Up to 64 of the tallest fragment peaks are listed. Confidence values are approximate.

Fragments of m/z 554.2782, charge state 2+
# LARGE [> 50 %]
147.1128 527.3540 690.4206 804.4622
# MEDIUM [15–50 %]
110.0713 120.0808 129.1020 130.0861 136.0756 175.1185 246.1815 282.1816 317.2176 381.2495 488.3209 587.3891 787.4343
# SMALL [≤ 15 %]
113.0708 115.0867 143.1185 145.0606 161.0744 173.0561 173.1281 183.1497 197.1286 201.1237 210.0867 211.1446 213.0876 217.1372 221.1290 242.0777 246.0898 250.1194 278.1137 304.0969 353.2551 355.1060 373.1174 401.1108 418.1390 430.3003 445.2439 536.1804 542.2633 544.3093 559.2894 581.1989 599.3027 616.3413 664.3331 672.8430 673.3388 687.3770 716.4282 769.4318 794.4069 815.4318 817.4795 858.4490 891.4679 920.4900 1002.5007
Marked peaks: 129.1020 (y1-H2O+); 130.0861 (y1-NH3+); 136.0756 (imm Y); 145.0606 (a2+); 147.1128 (y1+); 173.0561 (b2+); 183.1497 (int(PI-CO)); 211.1446 (int(PI)); 246.0898 (int(MN)); 246.1815 (y2+); 250.1194 (int(NY-CO)); 278.1137 (int(NY)); 282.1816 (int(PIA)); 304.0969 (b3+); 317.2176 (y3+); 381.2495 (int(PIAV)); 401.1108 (b4-NH3+); 418.1390 (b4+); 430.3003 (y4+); 445.2439 (int(YPIA)); 527.3540 (y5+); 581.1989 (b5+); 690.4206 (y6+); 787.4343 (y7-NH3+); 804.4622 (y7+)
Match: DGMNYPIAVK
Conf.: near certain, 99%
PTMs: none; Molecular formula: C49H78N12O15S; Monoisotopic mass: 1106.5430 Da; Intensity explained: 63%; Bond coverage: 8 of 9; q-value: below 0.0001; Protein's organism: Mus musculus; Measured neutral mass: 1106.542 Da; Residues whose order the peaks leave open: D1-G2

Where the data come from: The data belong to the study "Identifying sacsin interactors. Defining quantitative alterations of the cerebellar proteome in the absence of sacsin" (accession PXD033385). Species listed for the study: Homo sapiens and Mus musculus. Sample details: strain: C57BL/6; material: cerebellum; genotype: Sacs knockout; extract: whole tissue lysate (8 M urea); method: Orbitrap Exploris 480. The peptides result from digestion with trypsin. Fragmented using HCD.